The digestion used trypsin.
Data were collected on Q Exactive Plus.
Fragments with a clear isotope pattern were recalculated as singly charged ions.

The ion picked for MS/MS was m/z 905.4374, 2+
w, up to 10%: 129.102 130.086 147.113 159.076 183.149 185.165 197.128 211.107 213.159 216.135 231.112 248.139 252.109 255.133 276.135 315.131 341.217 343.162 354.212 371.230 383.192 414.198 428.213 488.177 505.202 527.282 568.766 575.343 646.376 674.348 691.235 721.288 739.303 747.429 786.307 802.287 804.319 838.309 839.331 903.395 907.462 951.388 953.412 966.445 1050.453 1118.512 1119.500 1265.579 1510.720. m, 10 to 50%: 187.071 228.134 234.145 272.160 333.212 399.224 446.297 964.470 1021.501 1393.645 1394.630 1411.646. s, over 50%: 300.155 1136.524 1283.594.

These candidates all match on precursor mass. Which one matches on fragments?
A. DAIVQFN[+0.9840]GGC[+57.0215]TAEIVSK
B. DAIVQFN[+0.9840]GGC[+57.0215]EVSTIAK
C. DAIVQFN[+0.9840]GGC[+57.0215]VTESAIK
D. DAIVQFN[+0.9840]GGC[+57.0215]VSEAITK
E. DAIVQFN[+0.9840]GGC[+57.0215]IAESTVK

A, that is, DAIVQFN[+0.9840]GGC[+57.0215]TAEIVSK.

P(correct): 0.99
Labelled peaks: 129.102 -> y1-18, 130.086 -> y1-17, 147.113 -> y1, 159.076 -> a2, 185.165 -> int IV-28, 187.071 -> b2, 213.159 -> int IV, 216.135 -> y2-18, 228.134 -> int VQ, 234.145 -> y2, 248.139 -> int QF-28, 272.160 -> a3, 276.135 -> int QF, 300.155 -> b3, 333.212 -> y3, 341.217 -> int IVQ, 371.230 -> a4, 399.224 -> b4, 446.297 -> y4, 527.282 -> b5, 568.766 -> y11^2, 575.343 -> y5, 646.376 -> y6, 674.348 -> b6, 747.429 -> y7, 907.462 -> y8, 964.470 -> y9, 1021.501 -> y10, 1118.512 -> y11-18, 1119.500 -> y11-17, 1136.524 -> y11, 1265.579 -> y12-18, 1283.594 -> y12, 1393.645 -> y13-18, 1394.630 -> y13-17, 1411.646 -> y13, 1510.720 -> y14